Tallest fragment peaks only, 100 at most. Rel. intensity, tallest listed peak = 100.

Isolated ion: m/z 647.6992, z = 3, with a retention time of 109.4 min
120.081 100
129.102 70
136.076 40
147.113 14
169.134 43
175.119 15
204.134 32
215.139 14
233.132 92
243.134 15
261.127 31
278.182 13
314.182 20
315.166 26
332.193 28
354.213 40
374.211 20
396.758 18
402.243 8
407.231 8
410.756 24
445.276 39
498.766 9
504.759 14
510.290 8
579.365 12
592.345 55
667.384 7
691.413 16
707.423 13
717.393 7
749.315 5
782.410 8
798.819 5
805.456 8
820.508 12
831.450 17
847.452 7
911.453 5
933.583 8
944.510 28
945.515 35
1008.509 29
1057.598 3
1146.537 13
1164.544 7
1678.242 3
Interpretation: KSLLHQLLPEDFLM[Oxidation]LK
Match probability: 99%
Monoisotopic mass: 1940.0805 Da
Mass error: -2.4 ppm
Share of listed intensity explained: 42%
Cleavages seen: 9 of 15
Order taken from the database: K1-H5, F12-L13, M14-L15
Peak assignments: 120.081 = immonium F; 129.102 = y1-H2O; 147.113 = y1; 354.213 = b6 2+; 374.211 = int(LM[Oxidation]L); 402.243 = b7-NH3 2+; 407.231 = y3; 410.756 = b7 2+; 504.759 = y8 2+; 579.365 = b5; 667.384 = y5; 707.423 = b6; 749.315 = int(PEDFLM[Oxidation]); 782.410 = y6; 820.508 = b7; 847.452 = y7-CH4SO; 911.453 = y7; 933.583 = b8; 944.510 = y8-CH4SO; 1008.509 = y8; 1057.598 = y9-CH4SO

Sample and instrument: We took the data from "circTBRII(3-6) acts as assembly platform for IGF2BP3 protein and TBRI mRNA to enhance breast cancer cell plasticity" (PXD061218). In terms of species, the sample is from Homo sapiens. Sample conditions: strain: MDA-MB-231; material: cell lysate; extract: RNA pull-down with biotinylated antisense probe, on-bead tryptic digest. Digest: trypsin. The peptide ions were fragmented by HCD; the mass spectrometer was Orbitrap Exploris 480.